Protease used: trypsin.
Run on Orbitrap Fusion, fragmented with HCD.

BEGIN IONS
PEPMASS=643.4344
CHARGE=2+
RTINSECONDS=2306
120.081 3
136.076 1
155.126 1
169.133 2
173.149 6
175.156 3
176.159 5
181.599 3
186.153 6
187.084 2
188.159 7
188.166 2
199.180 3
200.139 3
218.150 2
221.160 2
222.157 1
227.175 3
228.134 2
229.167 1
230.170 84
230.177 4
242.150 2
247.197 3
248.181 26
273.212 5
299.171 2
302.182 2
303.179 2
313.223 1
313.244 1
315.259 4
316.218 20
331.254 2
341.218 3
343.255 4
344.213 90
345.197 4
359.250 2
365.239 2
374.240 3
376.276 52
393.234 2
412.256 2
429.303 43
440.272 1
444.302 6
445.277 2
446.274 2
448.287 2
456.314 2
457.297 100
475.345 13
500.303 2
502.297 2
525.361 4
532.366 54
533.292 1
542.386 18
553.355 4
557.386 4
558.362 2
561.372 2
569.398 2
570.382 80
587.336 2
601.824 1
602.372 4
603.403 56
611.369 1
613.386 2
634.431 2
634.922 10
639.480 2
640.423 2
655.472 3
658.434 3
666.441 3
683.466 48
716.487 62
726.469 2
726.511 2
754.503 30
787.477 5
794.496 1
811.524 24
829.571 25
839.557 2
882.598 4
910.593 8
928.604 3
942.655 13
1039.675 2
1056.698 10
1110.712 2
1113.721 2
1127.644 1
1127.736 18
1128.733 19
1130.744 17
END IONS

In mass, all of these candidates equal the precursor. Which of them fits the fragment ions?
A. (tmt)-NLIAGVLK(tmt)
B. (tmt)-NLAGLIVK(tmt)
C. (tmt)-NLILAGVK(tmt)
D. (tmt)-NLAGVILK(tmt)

Pick C, (tmt)-NLILAGVK(tmt). b and y ions matched in the spectrum: 8 for A, 8 for B, 14 for C and 6 for D.

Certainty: almost certain
What each peak is: 199.180 int(LI-CO); 227.175 int(LI); 228.134 int(AGV); 230.170 tag ion; 242.150 int(LAG); 316.218 a1; 341.218 int(LAGV); 344.213 b1; 359.250 y1-NH3; 376.276 y1; 429.303 a2; 440.272 b2-NH3; 457.297 b2; 475.345 y2; 532.366 y3; 542.386 a3; 553.355 b3-NH3; 570.382 b3; 603.403 y4; 634.431 parent-H2O^2; 634.922 parent-NH3^2; 655.472 a4; 666.441 b4-NH3; 683.466 b4; 716.487 y5; 726.511 a5; 754.503 b5; 794.496 b6-NH3; 811.524 b6; 829.571 y6; 882.598 a7; 910.593 b7; 942.655 y7